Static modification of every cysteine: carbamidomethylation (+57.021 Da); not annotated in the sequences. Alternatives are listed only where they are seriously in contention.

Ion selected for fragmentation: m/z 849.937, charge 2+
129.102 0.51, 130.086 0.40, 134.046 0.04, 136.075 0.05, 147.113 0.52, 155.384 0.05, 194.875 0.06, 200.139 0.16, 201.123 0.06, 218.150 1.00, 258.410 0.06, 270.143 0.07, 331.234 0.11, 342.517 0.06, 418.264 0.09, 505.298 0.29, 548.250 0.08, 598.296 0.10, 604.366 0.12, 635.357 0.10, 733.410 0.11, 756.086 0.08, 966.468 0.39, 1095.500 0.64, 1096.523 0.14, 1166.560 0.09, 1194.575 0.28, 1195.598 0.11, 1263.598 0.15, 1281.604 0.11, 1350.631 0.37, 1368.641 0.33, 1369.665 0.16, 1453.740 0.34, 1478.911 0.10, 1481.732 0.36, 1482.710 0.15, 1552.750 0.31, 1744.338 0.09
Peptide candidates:
1. RVHELSEDEVSSIAK, probability 0.99
Calculated monoisotopic mass: 1697.8584 Da | Intensity explained: 79% | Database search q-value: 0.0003 | Observed mass: 1697.859 Da | Residues the ladder does not order: R1-L5, S6-D8
Peak labels: 218.150 = y2; 1095.500 = b9; 147.113 = y1; 129.102 = y1-H2O; 130.086 = y1-NH3; 966.468 = b8; 1350.631 = b12-H2O; 1481.732 = b13; 1368.641 = b12; 1552.750 = b14; 505.298 = y5; 1194.575 = b10; 200.139 = y2-H2O; 1263.598 = b11-H2O; 604.366 = y6; 733.410 = y7; 1281.604 = b11; 331.234 = y3; 635.357 = b5; 418.264 = y4; 548.250 = b9^2+; 201.123 = y2-NH3

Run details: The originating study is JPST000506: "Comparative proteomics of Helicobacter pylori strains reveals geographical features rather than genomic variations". Sample details: organism: Helicobacter pylori. The enzyme used for digestion was trypsin.